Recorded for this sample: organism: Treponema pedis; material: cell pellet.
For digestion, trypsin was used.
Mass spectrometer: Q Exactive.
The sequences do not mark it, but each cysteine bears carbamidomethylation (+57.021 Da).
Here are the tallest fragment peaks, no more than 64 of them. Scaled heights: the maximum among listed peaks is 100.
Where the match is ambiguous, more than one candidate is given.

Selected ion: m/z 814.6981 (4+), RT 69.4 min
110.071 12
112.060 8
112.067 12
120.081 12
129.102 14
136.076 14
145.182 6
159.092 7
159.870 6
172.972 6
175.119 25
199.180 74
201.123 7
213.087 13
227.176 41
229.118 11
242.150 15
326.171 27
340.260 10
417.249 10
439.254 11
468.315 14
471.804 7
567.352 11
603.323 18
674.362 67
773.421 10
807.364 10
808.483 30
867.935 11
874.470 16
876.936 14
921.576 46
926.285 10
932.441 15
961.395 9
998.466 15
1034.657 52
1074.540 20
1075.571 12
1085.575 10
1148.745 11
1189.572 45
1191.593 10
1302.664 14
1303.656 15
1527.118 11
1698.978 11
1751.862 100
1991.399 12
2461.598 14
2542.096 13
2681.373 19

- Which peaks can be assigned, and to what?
  m/z 110.071: imm H
m/z 159.092: imm W
m/z 175.119: y1
m/z 199.180: a2
m/z 201.123: int(TV)
m/z 213.087: int(PD)
m/z 227.176: b2
m/z 229.118: int(DI)
m/z 242.150: int(LQ)
m/z 326.171: int(PDI)
m/z 340.260: b3
m/z 417.249: y3
m/z 439.254: int(PDIL)
m/z 468.315: b4
m/z 603.323: y4
m/z 674.362: y5
m/z 773.421: y6
m/z 808.483: b7
m/z 867.935: y15-NH3²⁺
m/z 874.470: y7
m/z 921.576: b8
m/z 932.441: y16-NH3²⁺
m/z 998.466: y17²⁺
m/z 1034.657: b9
m/z 1074.540: y9
m/z 1189.572: y10
m/z 1302.664: y11
m/z 1303.656: y11+i
m/z 1751.862: y15

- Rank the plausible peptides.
  LLLQKPDILLLDEPTNHLDAETVAWLER
Confidence in the match: high

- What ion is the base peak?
  m/z 1751.862 is y15: the last 15 residues (PTNHLDAETVAWLER), charge 1+.

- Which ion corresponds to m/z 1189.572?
  m/z: 1189.572 | Ion: y10 | Description: the last 10 residues (DAETVAWLER), charge 1+